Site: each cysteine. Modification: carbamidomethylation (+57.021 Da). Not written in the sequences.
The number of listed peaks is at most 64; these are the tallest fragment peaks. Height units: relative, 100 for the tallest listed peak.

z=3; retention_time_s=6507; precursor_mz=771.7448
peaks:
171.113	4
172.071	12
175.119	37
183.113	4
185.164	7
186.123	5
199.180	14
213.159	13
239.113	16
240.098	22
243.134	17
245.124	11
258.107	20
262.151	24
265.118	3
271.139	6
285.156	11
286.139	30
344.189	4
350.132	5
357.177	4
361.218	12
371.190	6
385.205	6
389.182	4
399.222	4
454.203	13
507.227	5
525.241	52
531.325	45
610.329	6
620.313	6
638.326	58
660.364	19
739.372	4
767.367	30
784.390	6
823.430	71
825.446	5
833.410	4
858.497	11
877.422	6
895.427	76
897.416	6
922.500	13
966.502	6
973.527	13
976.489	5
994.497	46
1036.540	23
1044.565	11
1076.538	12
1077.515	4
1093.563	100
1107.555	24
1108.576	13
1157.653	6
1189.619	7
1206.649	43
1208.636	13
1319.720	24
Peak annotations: 175.12 y1 | 262.15 y2 | 361.22 y3 | 531.33 y5 | 660.36 y6 | 823.43 y7 | 922.50 y8 | 1036.54 y9 | 1093.56 y10 | 1206.65 y11 | 1319.72 y12 | 239.11 b2 | 454.20 b5 | 525.24 b6 | 638.33 b7 | 767.37 b8 | 895.43 b9 | 994.50 b10 | 245.12 y2-NH3 | 344.19 y3-NH3 | 1076.54 y10-NH3 | 1189.62 y11-NH3 | 507.23 b6-H2O | 620.31 b7-H2O | 877.42 b9-H2O | 976.49 b10-H2O | 610.33 a7 | 739.37 a8 | 966.50 a10 | 171.11 int. IG | 172.07 int. GN | 185.16 int. VL-CO | 213.16 int. VL | 240.10 int. EQ-H2O | 243.13 int. LE | 258.11 int. EQ | 271.14 int. GNV | 285.16 int. IGN | 350.13 int. YEG | 357.18 int. EQV | 371.19 int. LEQ | 385.21 int. AALE | 399.22 int. EGLV
Candidate peptides:
1) HTSGAALEQVLIGNVYEGLVSR, 99%
Elemental formula: C101H165N29O33; Theoretical neutral mass: 2312.2125 Da; Explained intensity: 84%; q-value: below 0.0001

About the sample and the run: The sample under study is from Microbacterium sp. LEw-1055. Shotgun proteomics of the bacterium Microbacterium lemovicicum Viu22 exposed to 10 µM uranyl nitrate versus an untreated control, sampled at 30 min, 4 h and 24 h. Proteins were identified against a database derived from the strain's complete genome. The sample: strain: Viu22. Cleaved with trypsin. Spectra from Q Exactive HF.